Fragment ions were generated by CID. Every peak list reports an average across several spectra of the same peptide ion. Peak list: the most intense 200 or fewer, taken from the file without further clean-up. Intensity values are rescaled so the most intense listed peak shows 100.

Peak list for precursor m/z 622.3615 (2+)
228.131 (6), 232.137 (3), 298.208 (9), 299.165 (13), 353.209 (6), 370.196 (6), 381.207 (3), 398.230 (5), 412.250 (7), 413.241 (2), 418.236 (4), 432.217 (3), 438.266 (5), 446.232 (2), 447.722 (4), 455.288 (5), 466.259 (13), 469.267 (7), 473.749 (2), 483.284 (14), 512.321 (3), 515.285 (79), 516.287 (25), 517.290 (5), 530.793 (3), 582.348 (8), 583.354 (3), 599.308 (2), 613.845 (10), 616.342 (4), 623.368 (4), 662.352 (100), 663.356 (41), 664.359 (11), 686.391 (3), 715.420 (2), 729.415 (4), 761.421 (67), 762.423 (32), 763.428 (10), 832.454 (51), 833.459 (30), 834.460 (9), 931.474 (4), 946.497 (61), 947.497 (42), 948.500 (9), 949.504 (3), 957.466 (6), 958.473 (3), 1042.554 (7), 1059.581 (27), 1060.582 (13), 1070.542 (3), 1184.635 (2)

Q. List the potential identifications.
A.
1) AILNAVFPSVGR - 99%

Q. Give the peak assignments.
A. 232.14 y2, 418.24 y4, 515.29 y5, 662.35 y6, 761.42 y7, 381.21 y7^2, 832.45 y8, 946.50 y9, 473.75 y9^2, 1059.58 y10, 298.21 b3, 412.25 b4, 483.28 b5, 582.35 b6, 729.42 b7, 1042.55 y10-NH3, 466.26 b5-NH3, 455.29 a5, 613.85 precursor-NH3^2, 228.13 LN internal, 299.17 LNA internal, 398.23 LNAV internal, 432.22 NAVF internal, 516.29 y5 isotope, 517.29 y5 2nd isotope, 583.35 b6 isotope, 663.36 y6 isotope, 664.36 y6 2nd isotope, 762.42 y7 isotope, 763.43 y7 2nd isotope, 833.46 y8 isotope, 834.46 y8 2nd isotope, 947.50 y9 isotope, 948.50 y9 2nd isotope, 949.50 y9 3rd isotope, 1060.58 y10 isotope

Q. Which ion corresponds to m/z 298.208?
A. Identity of m/z 298.208: b3 - the first 3 residues (AIL), charge 1+.

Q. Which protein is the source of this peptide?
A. Photosystem I assembly factor PSA3, chloroplastic (PSA3, B4FSG1), residues 209 to 220.

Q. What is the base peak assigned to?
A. m/z 662.352 corresponds to y6, i.e. the last 6 residues (FPSVGR), charge 1+.

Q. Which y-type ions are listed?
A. y2, y4, y5, y6, y7, y8, y9 and y10.